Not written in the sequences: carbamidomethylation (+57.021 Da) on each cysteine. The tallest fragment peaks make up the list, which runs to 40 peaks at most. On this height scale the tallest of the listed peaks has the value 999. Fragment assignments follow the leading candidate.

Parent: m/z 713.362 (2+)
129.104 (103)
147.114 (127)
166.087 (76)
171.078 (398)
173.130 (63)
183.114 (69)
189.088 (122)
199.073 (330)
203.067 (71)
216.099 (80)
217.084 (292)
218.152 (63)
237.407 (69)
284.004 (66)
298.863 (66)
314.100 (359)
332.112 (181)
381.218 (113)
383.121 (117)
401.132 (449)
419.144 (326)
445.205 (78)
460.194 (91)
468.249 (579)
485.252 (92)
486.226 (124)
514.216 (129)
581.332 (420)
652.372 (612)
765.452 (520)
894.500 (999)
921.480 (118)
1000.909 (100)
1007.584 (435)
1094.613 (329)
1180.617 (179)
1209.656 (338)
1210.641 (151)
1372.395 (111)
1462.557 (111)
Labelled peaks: y1 (147.114), y2 (218.152), y3 (381.218), y4 (468.249), y5 (581.332), y6 (652.372), y7 (765.452), y8 (894.500), y9 (1007.584), y10 (1094.613), y11 (1209.656), b2 (217.084), b3 (332.112), b4 (419.144), y1-H2O (129.104), b2-H2O (199.073), b3-H2O (314.100), b4-H2O (401.132), b5-H2O (514.216), a2 (189.088), internal DS (203.067)
Possible peptides:
1. N[Deamidated]TDSIELALSYAK [secure]
Mods: deamidation on N1; Molecular formula: C62H100N14O24; Intensity explained: 76%; Backbone bonds with an ion: 11 of 12; Source protein: Rho GTPase-activating protein 29 (ARHGAP29, Q52LW3); Location: 201-213; Species: Homo sapiens; Neutral mass: 1424.709 Da; Residues the ladder does not order: N1-T2

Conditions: Sampled organism(s): Homo sapiens. Enzyme: trypsin. Acquired with HCD fragmentation.